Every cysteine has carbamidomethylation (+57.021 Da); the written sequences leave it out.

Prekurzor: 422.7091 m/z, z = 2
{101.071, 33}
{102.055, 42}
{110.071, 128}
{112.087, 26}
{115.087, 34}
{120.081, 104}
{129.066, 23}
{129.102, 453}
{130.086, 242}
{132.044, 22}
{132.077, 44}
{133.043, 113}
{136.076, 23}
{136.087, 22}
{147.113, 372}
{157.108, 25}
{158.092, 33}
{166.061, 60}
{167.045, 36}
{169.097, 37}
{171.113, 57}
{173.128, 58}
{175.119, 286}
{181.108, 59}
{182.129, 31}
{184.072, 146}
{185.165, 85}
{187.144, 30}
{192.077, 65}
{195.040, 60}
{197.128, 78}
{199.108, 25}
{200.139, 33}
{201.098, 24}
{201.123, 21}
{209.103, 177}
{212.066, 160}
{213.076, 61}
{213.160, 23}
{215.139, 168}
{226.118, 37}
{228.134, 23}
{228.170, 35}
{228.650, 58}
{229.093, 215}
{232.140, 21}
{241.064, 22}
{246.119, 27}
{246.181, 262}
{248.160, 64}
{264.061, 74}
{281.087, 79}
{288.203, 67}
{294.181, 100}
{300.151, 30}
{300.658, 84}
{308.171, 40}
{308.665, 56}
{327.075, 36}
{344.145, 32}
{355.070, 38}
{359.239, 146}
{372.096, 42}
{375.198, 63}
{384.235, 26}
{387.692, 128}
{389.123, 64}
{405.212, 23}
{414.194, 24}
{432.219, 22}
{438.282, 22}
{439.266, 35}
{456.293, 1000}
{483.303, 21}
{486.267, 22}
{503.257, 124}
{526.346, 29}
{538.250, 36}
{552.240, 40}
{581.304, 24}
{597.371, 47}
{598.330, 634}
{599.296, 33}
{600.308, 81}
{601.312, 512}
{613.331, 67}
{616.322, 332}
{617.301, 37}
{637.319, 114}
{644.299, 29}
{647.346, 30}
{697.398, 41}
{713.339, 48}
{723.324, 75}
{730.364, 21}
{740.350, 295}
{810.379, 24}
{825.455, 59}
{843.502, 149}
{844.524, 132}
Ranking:
1) NNCPALR, very high, 99%
Error: +1.8 ppm; Bond coverage: 6 of 6; Taxon: Homo sapiens
Labelled peaks:
112.087,imm R-17
133.043,imm C(cam)
157.108,y1-18
158.092,y1-17
175.119,y1
201.098,a2
212.066,b2-17
228.650,y4^2+
229.093,b2
288.203,y2
300.151,y5-17^2+
308.665,y5^2+
359.239,y3
372.096,b3-17
389.123,b3
414.194,prec-17^2+
438.282,y4-18
439.266,y4-17
456.293,y4
599.296,y5-17
616.322,y5
713.339,y6-17
730.364,y6

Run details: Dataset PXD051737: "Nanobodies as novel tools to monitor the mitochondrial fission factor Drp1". The biological source of the sample is Homo sapiens. The protease used was trypsin. Which instrument? Q Exactive HF. The peak lists were processed by MaxQuant, which moves fragments of known charge to their 1+ m/z.